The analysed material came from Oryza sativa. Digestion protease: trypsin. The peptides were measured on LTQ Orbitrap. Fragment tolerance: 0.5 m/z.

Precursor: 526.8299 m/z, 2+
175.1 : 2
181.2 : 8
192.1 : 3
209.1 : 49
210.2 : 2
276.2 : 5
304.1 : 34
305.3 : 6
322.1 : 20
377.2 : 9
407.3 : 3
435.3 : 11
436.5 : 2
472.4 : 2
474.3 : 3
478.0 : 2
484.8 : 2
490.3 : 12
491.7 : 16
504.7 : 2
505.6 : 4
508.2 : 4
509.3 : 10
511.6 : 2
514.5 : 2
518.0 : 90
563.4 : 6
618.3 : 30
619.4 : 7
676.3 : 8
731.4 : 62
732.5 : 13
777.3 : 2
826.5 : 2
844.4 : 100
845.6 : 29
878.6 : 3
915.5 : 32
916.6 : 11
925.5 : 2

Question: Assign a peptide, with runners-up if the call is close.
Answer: HALLQITTR
ID confidence: high

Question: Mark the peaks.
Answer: 175.1 y(1); 276.2 y(2); 377.2 y(3); 490.3 y(4); 618.3 y(5); 731.4 y(6); 844.4 y(7); 915.5 y(8); 209.1 b(2); 322.1 b(3); 435.3 b(4); 563.4 b(5); 676.3 b(6); 777.3 b(7); 878.6 b(8); 826.5 y(7)-H2O; 192.1 b(2)-NH3; 304.1 b(3)-H2O; 181.2 a(2); 407.3 a(4); 518.0 prec-H2O²⁺; 619.4 y(5) iso1; 732.5 y(6) iso1; 845.6 y(7) iso1; 916.6 y(8) iso1

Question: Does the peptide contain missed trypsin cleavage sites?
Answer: There are none.